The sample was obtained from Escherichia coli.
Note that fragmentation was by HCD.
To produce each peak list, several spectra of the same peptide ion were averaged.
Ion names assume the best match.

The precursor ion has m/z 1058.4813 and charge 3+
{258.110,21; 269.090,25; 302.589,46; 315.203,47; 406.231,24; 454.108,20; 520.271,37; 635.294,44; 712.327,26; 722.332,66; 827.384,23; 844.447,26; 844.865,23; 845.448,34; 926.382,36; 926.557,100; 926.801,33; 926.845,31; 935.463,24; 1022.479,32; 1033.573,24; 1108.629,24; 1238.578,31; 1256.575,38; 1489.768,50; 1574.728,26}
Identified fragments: 722.332 y7 | 635.294 y6 | 1256.575 b12 | 520.271 y5 | 1022.479 y10 | 1238.578 b12-H2O | 712.327 b8-H2O | 1574.728 y15 | 406.231 y4 | 935.463 y9 | 258.110 b3
Interpretation: ADAAQTATVYTYNASAGNFSFSNVSN[Deamidated]NTSAK
Match confidence: likely, 75%
Alternatives: ADAAQTATVYTYNASAGNFSFSNVSNN[Deamidated]TSAK [unlikely, 10%]